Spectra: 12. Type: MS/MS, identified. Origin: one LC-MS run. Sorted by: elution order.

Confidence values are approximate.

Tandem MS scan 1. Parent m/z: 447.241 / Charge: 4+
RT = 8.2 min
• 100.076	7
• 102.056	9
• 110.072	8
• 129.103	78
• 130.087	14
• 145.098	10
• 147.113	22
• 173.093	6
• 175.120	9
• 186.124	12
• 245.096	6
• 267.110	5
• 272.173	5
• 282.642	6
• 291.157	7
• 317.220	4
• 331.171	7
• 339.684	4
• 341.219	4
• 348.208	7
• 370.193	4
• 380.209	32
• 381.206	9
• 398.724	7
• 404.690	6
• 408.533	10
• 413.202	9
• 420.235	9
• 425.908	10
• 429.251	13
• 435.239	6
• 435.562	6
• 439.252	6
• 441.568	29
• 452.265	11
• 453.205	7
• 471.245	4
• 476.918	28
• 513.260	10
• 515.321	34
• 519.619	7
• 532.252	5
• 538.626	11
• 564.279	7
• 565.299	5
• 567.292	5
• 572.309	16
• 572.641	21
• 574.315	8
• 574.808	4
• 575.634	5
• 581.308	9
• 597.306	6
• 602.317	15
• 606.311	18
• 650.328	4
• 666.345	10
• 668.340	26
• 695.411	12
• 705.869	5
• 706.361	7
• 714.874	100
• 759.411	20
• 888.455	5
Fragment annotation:
mz,ion
110.072,H immonium
145.098,a2
173.093,b2
175.120,y1
476.918,y12 3+
519.619,y13 3+
538.626,y14 3+
572.309,y15 3+
572.641,y15 3+ M+1
602.317,y10 2+
666.345,y11 2+
705.869,y12-H2O 2+
706.361,y12-NH3 2+
714.874,y12 2+
Peptide call: ATGKPQSTRPLSSYHR
Assignment confidence: probable
PTMs: none | Elemental formula: C76H124N26O24 | Calculated mass: 1784.9282 Da | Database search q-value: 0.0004 | Taxon: Nitratidesulfovibrio vulgaris | Order not fixed by the main ion series: S7-H15
Likely co-fragmented peptide: KSVHEPM(ox)PTGIK, charge 3, m/z 447.24; its peaks: y1 147.113, y3 317.220, b4 452.265, y5 515.321, b5 581.308, y7 759.411, y8 888.455

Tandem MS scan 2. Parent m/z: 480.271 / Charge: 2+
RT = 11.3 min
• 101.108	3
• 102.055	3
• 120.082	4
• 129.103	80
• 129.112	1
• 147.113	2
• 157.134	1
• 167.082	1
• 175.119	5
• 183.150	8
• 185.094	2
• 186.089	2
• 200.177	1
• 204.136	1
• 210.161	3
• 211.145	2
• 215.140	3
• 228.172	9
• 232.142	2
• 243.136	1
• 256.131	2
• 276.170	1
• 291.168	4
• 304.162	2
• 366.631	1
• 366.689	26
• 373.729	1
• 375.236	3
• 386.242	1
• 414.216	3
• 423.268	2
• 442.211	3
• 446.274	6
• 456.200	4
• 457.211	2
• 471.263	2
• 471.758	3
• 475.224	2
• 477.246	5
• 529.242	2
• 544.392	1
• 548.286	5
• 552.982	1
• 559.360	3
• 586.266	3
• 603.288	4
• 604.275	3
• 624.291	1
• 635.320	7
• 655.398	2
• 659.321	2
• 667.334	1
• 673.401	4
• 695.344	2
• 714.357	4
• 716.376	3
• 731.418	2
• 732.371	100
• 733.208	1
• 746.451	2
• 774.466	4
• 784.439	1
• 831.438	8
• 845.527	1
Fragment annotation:
mz,ion
101.108,a1
129.103,y1-H2O
147.113,y1
167.082,int(PS-H2O)
185.094,int(PS)
200.177,a2
204.136,y2
210.161,b2-H2O
211.145,b2-NH3
228.172,b2
256.131,int(PSA)
291.168,y3
366.689,y7 2+
442.211,int(PSAW)
471.263,parent-H2O 2+
471.758,parent-NH3 2+
477.246,y4
529.242,int(PSAWS)
548.286,y5
586.266,int(PSAWSG)
635.320,y6
714.357,y7-H2O
732.371,y7
831.438,y8
Peptide call: KVPSAWSGK
Assignment confidence: secure
PTMs: none | Elemental formula: C44H70N12O12 | Calculated mass: 958.5236 Da | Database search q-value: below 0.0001 | Taxon: Nitratidesulfovibrio vulgaris | Order not fixed by the main ion series: none

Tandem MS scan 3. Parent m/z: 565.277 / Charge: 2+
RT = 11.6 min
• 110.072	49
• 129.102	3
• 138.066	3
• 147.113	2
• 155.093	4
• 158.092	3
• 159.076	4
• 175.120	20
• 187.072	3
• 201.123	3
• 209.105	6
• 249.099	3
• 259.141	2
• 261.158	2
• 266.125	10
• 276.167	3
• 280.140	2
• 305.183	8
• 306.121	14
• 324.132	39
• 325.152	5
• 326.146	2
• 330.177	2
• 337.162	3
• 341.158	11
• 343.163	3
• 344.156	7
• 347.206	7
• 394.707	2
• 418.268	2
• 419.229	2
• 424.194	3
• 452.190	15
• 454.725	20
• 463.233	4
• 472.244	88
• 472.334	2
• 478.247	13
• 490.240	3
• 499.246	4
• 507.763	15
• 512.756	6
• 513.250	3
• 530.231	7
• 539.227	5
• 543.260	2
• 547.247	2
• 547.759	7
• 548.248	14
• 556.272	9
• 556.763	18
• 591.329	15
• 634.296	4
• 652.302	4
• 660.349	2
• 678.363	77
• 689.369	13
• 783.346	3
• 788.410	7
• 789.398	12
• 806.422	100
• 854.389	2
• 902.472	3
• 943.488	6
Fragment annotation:
mz,ion
110.072,H immonium
158.092,y1-NH3
159.076,a2
175.120,y1
187.072,b2
201.123,int(SL)
209.105,int(AH)
259.141,y2-NH3
266.125,int(HQ)
276.167,y2
306.121,b3-H2O
324.132,b3
330.177,y3-NH3
337.162,int(AHQ)
347.206,y3
394.707,y7-H2O 2+
424.194,a4
452.190,b4
463.233,y8-H2O 2+
472.244,y8 2+
478.247,y4
499.246,y9-NH3 2+
507.763,y9 2+
539.227,b5
556.272,parent-H2O 2+
556.763,parent-NH3 2+
591.329,y5
634.296,b6-H2O
652.302,b6
660.349,y6-H2O
678.363,y6
783.346,b7
788.410,y7-H2O
789.398,y7-NH3
806.422,y7
854.389,b8
943.488,y8
Peptide call: DAHQSLMATR
Assignment confidence: secure
PTMs: none | Elemental formula: C45H76N16O16S | Calculated mass: 1128.5346 Da | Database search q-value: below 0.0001 | Taxon: Methanococcus maripaludis | Order not fixed by the main ion series: none

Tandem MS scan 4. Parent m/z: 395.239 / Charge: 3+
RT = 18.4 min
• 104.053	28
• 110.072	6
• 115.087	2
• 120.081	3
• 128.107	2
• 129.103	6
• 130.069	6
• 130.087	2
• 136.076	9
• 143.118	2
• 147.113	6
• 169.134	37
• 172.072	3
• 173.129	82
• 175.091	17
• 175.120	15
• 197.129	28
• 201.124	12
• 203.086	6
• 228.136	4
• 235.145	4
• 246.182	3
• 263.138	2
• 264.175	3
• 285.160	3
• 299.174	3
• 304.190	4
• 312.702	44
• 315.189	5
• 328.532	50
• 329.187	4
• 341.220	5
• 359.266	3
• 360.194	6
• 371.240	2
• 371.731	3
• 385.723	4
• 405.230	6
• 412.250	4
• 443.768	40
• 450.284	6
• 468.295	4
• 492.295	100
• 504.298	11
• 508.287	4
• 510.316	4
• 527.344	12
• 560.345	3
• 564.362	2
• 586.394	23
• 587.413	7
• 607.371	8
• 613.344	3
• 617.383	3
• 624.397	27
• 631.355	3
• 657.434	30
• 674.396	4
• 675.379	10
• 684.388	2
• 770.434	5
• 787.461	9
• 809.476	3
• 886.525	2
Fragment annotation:
mz,ion
136.076,Y immonium
169.134,int(PV-CO)
173.129,a2
175.120,y1
197.129,int(PV)
201.124,b2
235.145,int(VY-CO)
263.138,int(VY)
264.175,y4 2+
304.190,y5-NH3 2+
312.702,y5 2+
328.532,y8 3+
360.194,int(PVY)
385.723,y6-NH3 2+
443.768,y7 2+
450.284,int(PPVR)
492.295,y8 2+
510.316,y4-NH3
527.344,y4
607.371,y5-NH3
624.397,y5
770.434,y6-NH3
787.461,y6
886.525,y7
Peptide call: SLPVYPPVRR
Assignment confidence: secure
PTMs: none | Elemental formula: C55H90N16O13 | Calculated mass: 1182.6873 Da | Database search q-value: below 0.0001 | Taxon: Nitratidesulfovibrio vulgaris | Order not fixed by the main ion series: S1-L2, P7-R9

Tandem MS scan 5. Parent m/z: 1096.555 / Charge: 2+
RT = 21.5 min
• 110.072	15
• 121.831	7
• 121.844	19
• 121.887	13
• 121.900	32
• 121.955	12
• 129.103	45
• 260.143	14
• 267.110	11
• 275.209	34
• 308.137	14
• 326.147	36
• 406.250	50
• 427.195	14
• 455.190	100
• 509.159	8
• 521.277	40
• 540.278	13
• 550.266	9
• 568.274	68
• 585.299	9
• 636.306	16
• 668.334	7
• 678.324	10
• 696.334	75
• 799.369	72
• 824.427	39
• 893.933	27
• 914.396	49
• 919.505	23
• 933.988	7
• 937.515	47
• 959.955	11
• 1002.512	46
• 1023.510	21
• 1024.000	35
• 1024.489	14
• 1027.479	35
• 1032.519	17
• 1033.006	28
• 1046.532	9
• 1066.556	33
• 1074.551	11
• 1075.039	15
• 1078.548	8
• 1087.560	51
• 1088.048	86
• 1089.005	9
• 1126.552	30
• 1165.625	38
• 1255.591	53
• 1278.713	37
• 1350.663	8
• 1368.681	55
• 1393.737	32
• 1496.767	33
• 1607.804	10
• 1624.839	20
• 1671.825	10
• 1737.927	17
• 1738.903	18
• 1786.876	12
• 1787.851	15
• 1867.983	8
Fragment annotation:
mz,ion
110.072,H immonium
129.103,y1-H2O
260.143,int(MK)
267.110,int(HE)
275.209,y2
308.137,b3-H2O
326.147,b3
406.250,y3
427.195,a4
455.190,b4
521.277,y4
540.278,a5
550.266,b5-H2O
568.274,b5
636.306,y5
678.324,b6-H2O
696.334,b6
799.369,y6
824.427,b7
893.933,b15 2+
914.396,y7
919.505,b8-H2O
933.988,y15 2+
937.515,b8
1002.512,y16 2+
1023.510,b17 2+
1027.479,y8
1066.556,b9
1088.048,parent-NH3 2+
1126.552,y9
1165.625,b10
1255.591,y10
1278.713,b11
1350.663,y11-H2O
1368.681,y11
1393.737,b12
1496.767,y12
1607.804,y13-NH3
1624.839,y13
1671.825,b14
1737.927,y14
Peptide call: TSHELQKIEVIDYDDMKK
Assignment confidence: secure
PTMs: none | Elemental formula: C95H154N24O33S | Calculated mass: 2191.0831 Da | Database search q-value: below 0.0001 | Taxon: Nitratidesulfovibrio vulgaris | Order not fixed by the main ion series: T1-S2

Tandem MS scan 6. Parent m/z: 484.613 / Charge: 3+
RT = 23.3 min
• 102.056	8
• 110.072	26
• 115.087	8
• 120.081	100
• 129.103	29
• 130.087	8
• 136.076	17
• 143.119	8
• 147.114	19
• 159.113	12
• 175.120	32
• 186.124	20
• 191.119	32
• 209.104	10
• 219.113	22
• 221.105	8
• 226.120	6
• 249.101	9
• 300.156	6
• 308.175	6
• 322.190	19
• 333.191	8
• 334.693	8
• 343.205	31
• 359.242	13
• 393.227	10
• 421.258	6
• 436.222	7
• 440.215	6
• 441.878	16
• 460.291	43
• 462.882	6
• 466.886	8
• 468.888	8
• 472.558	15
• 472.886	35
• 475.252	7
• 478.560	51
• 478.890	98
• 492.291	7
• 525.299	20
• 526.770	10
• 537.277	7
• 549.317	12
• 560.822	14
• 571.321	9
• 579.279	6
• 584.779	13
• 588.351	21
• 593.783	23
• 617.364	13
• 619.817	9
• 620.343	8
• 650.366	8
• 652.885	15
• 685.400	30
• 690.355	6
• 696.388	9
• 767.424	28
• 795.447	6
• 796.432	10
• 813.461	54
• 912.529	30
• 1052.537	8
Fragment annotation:
mz,ion
110.072,H immonium
120.081,F immonium
175.120,y1
191.119,a2
209.104,int(AH)
219.113,b2
226.120,int(PQ)
308.175,int(AHV)
322.190,int(IAH)
334.693,y6-NH3 2+
343.205,y6 2+
359.242,y3
393.227,int(AIAH)
421.258,int(IAHV)
460.291,y4
525.299,y10 2+
560.822,y11 2+
571.321,y5-NH3
588.351,y5
617.364,y12 2+
652.885,y13 2+
685.400,y6
696.388,b7
767.424,b8
795.447,y8-H2O
796.432,y8-NH3
813.461,y8
912.529,y9
Peptide call: FAIAHVGAPQTALR
Assignment confidence: secure
PTMs: none | Elemental formula: C66H106N20O17 | Calculated mass: 1450.8045 Da | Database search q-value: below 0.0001 | Taxon: Nitratidesulfovibrio vulgaris | Order not fixed by the main ion series: A12-L13

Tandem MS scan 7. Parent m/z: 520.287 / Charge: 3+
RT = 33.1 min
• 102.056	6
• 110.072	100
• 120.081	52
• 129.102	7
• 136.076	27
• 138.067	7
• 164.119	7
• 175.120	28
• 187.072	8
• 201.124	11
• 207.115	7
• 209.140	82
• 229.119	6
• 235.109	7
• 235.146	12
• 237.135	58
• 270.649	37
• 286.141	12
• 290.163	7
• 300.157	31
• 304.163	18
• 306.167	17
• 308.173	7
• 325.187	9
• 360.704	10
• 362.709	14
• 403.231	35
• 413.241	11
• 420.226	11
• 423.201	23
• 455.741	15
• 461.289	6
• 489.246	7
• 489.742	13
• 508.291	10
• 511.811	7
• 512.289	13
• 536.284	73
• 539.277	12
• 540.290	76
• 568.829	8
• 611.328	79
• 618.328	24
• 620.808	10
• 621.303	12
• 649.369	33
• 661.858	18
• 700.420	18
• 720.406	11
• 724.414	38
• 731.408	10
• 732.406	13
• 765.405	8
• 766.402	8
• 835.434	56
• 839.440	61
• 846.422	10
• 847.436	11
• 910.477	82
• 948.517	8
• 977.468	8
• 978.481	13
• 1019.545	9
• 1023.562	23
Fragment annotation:
mz,ion
102.056,E immonium
110.072,H immonium
175.120,y1
187.072,int(AD)
201.124,int(DL-CO)
209.140,a2
229.119,int(DL)
237.135,b2
270.649,y4 2+
286.141,int(VAD)
290.163,b3-H2O
300.157,int(ADL)
304.163,y2
306.167,y5 2+
308.173,b3
325.187,b6 2+
360.704,b7 2+
362.709,y6 2+
403.231,y3
413.241,int(ADLL)
420.226,y7 2+
423.201,b4
455.741,y8 2+
508.291,a5
512.289,y9 2+
536.284,b5
540.290,y4
568.829,y10 2+
611.328,y5
649.369,b6
661.858,y12 2+
720.406,b7
724.414,y6
835.434,b8
839.440,y7
910.477,y8
948.517,b9
1023.562,y9
Peptide call: HVADLLADLAHVER
Assignment confidence: secure
PTMs: none | Elemental formula: C68H111N21O21 | Calculated mass: 1557.8263 Da | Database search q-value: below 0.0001 | Taxon: Nitratidesulfovibrio vulgaris | Order not fixed by the main ion series: H1-V2

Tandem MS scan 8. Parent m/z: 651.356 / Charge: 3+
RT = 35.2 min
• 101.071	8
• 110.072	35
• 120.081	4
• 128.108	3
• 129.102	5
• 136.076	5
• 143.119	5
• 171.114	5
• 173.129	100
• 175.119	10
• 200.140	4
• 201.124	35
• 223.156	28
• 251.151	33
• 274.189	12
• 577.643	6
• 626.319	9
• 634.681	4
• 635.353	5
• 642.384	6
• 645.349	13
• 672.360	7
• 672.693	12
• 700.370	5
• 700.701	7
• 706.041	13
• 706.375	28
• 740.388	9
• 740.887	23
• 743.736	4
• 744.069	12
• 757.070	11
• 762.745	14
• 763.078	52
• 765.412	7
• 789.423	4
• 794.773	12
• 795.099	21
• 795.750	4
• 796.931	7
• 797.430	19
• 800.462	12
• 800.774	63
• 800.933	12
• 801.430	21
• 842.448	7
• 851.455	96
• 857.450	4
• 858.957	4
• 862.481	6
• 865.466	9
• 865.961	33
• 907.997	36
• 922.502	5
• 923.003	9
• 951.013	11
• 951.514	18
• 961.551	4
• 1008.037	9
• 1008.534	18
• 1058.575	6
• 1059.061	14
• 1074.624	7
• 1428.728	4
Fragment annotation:
mz,ion
110.072,H immonium
175.119,y1
223.156,a2
251.151,b2
274.189,y2
645.349,parent-H2O 3+
765.412,y12 2+
800.933,y13 2+
801.430,y13 2+ M+1
842.448,y14-H2O 2+
851.455,y14 2+
907.997,y15 2+
Peptide call: HLTASWLNEVLREEVR
Assignment confidence: probable
PTMs: none | Elemental formula: C86H138N26O26 | Calculated mass: 1951.0276 Da | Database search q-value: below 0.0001 | Taxon: Nitratidesulfovibrio vulgaris | Order not fixed by the main ion series: S5-E14

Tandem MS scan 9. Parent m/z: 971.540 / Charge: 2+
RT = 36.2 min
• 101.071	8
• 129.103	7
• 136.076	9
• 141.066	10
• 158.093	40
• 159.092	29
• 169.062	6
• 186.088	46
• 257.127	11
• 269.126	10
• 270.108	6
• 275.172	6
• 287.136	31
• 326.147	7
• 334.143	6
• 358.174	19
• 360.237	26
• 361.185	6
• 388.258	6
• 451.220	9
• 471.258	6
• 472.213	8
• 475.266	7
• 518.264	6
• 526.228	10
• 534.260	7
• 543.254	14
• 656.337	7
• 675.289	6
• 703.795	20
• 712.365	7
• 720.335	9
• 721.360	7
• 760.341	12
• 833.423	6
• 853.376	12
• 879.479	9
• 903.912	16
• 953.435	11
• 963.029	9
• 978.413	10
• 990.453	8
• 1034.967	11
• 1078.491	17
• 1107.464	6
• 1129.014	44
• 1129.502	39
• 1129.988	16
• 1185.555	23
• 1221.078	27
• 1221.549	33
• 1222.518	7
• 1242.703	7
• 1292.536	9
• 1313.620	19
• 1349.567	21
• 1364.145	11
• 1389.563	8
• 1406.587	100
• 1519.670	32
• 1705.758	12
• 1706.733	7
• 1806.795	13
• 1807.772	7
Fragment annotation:
mz,ion
101.071,Q immonium
129.103,y1-H2O
275.172,y2
388.258,y3
712.365,b15-H2O 2+
721.360,b15 2+
879.479,y17 2+
963.029,parent-NH3 2+
1242.703,y11
Peptide call: AIGGDASKLNEAVQSLLQK
Assignment confidence: probable
PTMs: none | Elemental formula: C83H144N24O29 | Calculated mass: 1941.0531 Da | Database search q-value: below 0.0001 | Taxon: Nitratidesulfovibrio vulgaris | Order not fixed by the main ion series: A1-I2, G3-K8, L9-S15, Q18-K19

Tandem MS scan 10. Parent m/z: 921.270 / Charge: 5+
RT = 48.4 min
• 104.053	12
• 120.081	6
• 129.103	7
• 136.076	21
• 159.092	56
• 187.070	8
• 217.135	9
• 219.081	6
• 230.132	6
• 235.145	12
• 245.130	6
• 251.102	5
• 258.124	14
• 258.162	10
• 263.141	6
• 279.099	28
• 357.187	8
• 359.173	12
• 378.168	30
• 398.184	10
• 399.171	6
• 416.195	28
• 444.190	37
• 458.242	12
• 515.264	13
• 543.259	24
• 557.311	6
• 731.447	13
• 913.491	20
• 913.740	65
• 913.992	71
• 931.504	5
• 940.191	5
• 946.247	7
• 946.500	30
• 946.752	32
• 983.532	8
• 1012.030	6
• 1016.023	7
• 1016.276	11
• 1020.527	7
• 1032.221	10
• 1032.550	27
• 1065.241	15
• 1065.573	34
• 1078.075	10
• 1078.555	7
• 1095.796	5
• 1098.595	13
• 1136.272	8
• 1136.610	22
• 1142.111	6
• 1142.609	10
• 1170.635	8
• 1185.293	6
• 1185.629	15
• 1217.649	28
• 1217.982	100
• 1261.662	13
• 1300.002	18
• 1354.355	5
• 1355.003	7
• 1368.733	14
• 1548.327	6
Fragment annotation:
mz,ion
104.053,M immonium
120.081,F immonium
129.103,y1-H2O
136.076,Y immonium
159.092,W immonium
187.070,b2
359.173,int(PFN)
378.168,int(VYD)
416.195,a4
444.190,b4
458.242,int(PFNV)
515.264,a5
543.259,b5
557.311,int(PFNVV)
731.447,y7
931.504,y16 2+
1032.221,y27 3+
1032.550,y27 3+ M+1
1065.241,y28 3+
1065.573,y28 3+ M+1
1136.272,y30 3+
1136.610,y30 3+ M+1
1185.293,y31 3+
1185.629,y31 3+ M+1
1217.649,y32 3+
1217.982,y32 3+ M+1
1368.733,y12
Peptide call: ADAWVYDMPFNVVFMAEQGKDKVVHLDKPFTYEPLGFGIK
Assignment confidence: probable
PTMs: none | Elemental formula: C217H317N49O58S2 | Calculated mass: 4601.2804 Da | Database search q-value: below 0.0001 | Taxon: Nitratidesulfovibrio vulgaris | Order not fixed by the main ion series: A1-D2, A3-W4, Y6-M8, N11-V12, F14-V24, H25-K28, P29-E33, P34-K40

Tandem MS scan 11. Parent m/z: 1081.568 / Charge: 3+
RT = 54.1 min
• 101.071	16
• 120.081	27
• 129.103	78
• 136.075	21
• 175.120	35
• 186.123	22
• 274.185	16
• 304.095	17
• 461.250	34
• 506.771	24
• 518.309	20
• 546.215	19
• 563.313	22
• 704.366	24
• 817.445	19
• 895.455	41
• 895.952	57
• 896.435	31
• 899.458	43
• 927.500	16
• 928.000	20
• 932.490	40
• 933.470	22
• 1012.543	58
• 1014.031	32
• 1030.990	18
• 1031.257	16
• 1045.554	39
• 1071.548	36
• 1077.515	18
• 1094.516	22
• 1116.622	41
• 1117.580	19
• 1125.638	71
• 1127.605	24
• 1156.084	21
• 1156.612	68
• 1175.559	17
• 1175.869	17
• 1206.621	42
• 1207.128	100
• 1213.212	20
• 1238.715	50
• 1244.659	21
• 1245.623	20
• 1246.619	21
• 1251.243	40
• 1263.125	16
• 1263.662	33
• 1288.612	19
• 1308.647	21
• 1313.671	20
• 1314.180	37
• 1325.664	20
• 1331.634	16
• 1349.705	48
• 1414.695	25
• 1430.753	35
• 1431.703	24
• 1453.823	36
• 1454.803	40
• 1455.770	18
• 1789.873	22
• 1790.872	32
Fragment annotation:
mz,ion
101.071,Q immonium
120.081,F immonium
175.120,y1
274.185,y2
506.771,b9 2+
518.309,y4
546.215,int(PDFGE)
563.313,b10 2+
704.366,y6
817.445,y7
895.455,y16 2+
895.952,y16 2+ M+1
899.458,b8
932.490,y8
1012.543,b9
1045.554,y9
1116.622,y10
1125.638,b10
1156.084,b21 2+
1238.715,b11
1244.659,y11
1430.753,y13
1453.823,b13
1789.873,y16
1790.872,y16 M+1
Peptide call: RLGVNTEELLISQPDFGEQALDIADMLVR
Assignment confidence: secure
PTMs: none | Elemental formula: C141H232N38O47S | Calculated mass: 3241.6653 Da | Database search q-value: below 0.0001 | Taxon: Nitratidesulfovibrio vulgaris | Order not fixed by the main ion series: R1-E8, S12-Q13, P14-F16, G17-E18, A24-D25, M26-L27

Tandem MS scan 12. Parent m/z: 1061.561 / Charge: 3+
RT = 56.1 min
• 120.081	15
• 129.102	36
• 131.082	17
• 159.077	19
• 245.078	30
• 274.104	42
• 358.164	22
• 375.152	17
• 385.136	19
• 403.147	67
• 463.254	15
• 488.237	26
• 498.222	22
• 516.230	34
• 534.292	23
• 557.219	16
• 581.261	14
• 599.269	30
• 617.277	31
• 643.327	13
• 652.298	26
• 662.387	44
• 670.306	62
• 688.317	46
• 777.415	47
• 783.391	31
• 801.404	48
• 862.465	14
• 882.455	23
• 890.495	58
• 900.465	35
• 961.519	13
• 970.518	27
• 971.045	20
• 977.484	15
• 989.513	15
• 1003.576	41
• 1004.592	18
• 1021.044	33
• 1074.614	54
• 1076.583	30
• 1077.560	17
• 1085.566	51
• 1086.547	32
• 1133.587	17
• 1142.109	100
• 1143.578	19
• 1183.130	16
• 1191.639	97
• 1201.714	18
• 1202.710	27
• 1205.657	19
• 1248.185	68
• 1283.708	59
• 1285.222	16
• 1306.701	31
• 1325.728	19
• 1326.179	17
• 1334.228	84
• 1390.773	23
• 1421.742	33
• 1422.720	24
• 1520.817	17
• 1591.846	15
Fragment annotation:
mz,ion
129.102,y1-H2O
131.082,a2
159.077,b2
245.078,int(DE)
274.104,b3
358.164,int(DEL)
375.152,a4
385.136,b4-H2O
403.147,b4
463.254,y4
488.237,a5
498.222,b5-H2O
516.230,b5
534.292,y5
599.269,b6-H2O
617.277,b6
662.387,y6
670.306,b7-H2O
688.317,b7
777.415,y7
783.391,b8-H2O
801.404,b8
882.455,b9-H2O
890.495,y8
900.465,b9
961.519,y18-H2O 2+
970.518,y18 2+
989.513,b19 2+
1003.576,y9
1021.044,y19 2+
1074.614,y10
1085.566,y20 2+
1133.587,y21-NH3 2+
1142.109,y21 2+
1183.130,y22-NH3 2+
1191.639,y22 2+
1205.657,y11
1248.185,y23 2+
1283.708,y24 2+
1306.701,y12
1325.728,y25-NH3 2+
1334.228,y25 2+
1390.773,y26 2+
1421.742,y13
1520.817,y14
1591.846,b15
Peptide call: SADELTALVLETGKYAVDTMALLDKANTTK
Assignment confidence: secure
PTMs: none | Elemental formula: C138H232N34O49S | Calculated mass: 3181.6428 Da | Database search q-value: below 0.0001 | Taxon: Methanococcus maripaludis | Order not fixed by the main ion series: S1-A2, G13-Y15, N27-K30

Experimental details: The study's record names Nitratidesulfovibrio vulgaris str. Hildenborough and Methanococcus maripaludis S2. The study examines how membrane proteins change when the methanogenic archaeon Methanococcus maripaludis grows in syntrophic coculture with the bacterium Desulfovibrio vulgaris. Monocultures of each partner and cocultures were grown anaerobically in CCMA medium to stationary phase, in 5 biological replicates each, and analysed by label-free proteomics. Digestion enzyme: trypsin. Note that the data were acquired on Orbitrap Exploris 480 with HCD fragmentation.